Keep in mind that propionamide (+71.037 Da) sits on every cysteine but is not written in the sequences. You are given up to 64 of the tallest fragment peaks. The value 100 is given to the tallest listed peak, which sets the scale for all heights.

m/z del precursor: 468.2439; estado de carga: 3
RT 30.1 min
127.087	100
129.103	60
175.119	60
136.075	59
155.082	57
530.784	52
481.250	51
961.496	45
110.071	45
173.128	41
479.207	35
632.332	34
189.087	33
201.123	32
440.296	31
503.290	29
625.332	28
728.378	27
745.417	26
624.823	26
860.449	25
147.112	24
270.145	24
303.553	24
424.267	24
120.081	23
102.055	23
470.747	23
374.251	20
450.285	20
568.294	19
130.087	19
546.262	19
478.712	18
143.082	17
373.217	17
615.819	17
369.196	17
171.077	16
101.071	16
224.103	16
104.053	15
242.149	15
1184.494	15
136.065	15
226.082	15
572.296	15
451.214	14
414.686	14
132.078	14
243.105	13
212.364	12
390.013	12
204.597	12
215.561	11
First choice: GPSTVTDLEEAKR
Confidence in the match: confident
PTMs: none
Formula: C58H99N17O23
Theoretical neutral mass: 1401.7100 Da
Mass error: -0.1 ppm
Share of listed intensity explained: 41%
Source protein: AP-2 complex subunit alpha-2 (AP2A2, Q0VCK5)
Organism: Bos taurus
Order taken from the database: G1-P2, S3-T4, A11-K12
Peak assignments:
- 102.055: imm(E)
- 127.087: a2
- 155.082: b2
- 175.119: y1
- 224.103: b3-H2O
- 373.217: y6++
- 374.251: y3
- 481.250: y8++
- 503.290: y4
- 530.784: y9++
- 572.296: y10-H2O++
- 615.819: y11-H2O++
- 624.823: y11++
- 632.332: y5
- 745.417: y6
- 860.449: y7
- 961.496: y8

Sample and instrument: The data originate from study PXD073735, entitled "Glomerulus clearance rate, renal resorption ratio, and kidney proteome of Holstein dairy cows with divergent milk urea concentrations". Source organism: Bos taurus. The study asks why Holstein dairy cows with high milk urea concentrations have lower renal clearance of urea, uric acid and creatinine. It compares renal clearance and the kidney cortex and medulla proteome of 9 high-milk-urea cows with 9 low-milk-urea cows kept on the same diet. Conditions of this sample: strain: German Holstein; material: kidney cortex and medulla; medium: total mixed ration, 15% crude protein. Proteins were proteolysed with trypsin. MS instrument: Q Exactive HF.